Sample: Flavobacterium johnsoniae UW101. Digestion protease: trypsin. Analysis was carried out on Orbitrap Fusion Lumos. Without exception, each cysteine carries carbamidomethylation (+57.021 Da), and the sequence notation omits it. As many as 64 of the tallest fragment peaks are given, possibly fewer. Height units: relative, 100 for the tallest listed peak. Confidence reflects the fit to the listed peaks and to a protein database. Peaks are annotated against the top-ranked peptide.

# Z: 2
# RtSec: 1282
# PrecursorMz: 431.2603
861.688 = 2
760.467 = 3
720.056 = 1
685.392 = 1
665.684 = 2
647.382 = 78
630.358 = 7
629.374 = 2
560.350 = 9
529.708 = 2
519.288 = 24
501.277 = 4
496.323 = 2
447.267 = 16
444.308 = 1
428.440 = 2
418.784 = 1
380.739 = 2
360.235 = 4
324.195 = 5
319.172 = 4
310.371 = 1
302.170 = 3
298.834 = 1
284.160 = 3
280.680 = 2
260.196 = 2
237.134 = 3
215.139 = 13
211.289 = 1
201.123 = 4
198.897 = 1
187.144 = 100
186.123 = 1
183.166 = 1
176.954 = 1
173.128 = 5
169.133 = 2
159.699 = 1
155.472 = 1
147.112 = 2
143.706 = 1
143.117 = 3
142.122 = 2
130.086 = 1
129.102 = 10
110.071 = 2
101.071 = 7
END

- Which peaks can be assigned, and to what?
  147.112 y1 | 560.350 y5 | 280.680 y5++ | 647.382 y6 | 324.195 y6++ | 760.467 y7 | 380.739 y7++ | 215.139 b2 | 302.170 b3 | 129.102 y1-H2O | 130.086 y1-NH3 | 186.123 y2-H2O | 629.374 y6-H2O | 630.358 y6-NH3 | 284.160 b3-H2O | 187.144 a2 | 173.128 int. IS-CO | 201.123 int. IS

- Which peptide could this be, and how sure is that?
  TISRSLGK
Posterior probability: 90%
Not ruled out: none found